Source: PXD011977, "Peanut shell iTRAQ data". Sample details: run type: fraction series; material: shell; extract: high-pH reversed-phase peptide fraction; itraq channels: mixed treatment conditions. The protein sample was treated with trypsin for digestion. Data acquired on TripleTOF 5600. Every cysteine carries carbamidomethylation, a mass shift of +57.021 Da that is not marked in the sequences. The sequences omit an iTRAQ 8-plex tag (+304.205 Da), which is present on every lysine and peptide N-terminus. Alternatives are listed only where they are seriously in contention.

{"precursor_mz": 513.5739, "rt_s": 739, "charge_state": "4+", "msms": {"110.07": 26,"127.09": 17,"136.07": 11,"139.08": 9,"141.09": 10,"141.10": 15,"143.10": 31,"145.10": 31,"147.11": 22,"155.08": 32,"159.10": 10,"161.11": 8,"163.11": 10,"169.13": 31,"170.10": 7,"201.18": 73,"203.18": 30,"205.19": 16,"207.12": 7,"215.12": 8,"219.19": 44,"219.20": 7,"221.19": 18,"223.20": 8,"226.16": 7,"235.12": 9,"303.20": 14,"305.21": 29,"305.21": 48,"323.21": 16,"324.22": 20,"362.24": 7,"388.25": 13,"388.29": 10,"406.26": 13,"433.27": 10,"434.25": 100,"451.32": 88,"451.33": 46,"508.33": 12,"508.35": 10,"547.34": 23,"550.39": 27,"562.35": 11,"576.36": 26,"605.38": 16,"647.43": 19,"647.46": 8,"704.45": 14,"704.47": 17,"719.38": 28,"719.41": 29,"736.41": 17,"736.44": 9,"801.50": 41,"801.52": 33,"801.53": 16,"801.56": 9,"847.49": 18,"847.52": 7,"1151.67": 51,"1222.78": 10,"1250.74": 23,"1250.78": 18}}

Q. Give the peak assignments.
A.
mz,ion
434.25,b1
451.32,y1
1151.67,b5
305.21,tag ion
801.52,y5
719.38,b4
550.39,y2
576.36,b5 2+
547.34,b2
1250.74,b6
324.22,y3 2+
647.43,y3
704.45,y4
406.26,a1
226.16,y1 2+

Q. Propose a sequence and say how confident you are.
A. ELGDKVPGPVK (prob. 0.99)

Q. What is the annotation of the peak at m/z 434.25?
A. Assignment for m/z 434.25: b1, i.e. the first residue (E), charge 1+.